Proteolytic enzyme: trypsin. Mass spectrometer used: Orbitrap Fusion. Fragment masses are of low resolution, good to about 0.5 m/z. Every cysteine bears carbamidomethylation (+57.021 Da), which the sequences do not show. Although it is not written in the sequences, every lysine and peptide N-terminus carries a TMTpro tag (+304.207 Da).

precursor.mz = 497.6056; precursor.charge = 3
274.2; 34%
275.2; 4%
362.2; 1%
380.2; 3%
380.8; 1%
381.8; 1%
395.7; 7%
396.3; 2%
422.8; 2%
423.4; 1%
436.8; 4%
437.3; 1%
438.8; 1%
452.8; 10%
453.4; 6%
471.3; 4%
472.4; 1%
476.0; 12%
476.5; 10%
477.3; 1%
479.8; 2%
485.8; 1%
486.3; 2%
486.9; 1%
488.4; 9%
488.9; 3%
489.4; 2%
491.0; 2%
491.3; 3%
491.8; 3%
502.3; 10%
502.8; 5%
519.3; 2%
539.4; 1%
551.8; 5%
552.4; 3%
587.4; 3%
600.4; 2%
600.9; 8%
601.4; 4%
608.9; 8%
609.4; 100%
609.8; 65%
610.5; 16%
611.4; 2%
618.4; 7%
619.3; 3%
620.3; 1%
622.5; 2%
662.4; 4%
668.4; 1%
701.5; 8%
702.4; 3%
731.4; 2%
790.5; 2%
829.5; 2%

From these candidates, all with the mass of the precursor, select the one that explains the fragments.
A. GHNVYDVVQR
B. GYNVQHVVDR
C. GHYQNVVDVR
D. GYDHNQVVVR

It's C: GHYQNVVDVR. Matches among the b and y ions: 1 for A, 5 for B, 13 for C and 5 for D.

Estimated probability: 99%
What each peak is: 274.2 y2, 395.7 b4²⁺, 452.8 b5²⁺, 488.4 y4, 502.3 b6²⁺, 551.8 b7²⁺, 587.4 y5, 609.4 b8²⁺, 662.4 b3, 701.5 y6, 702.4 y6+i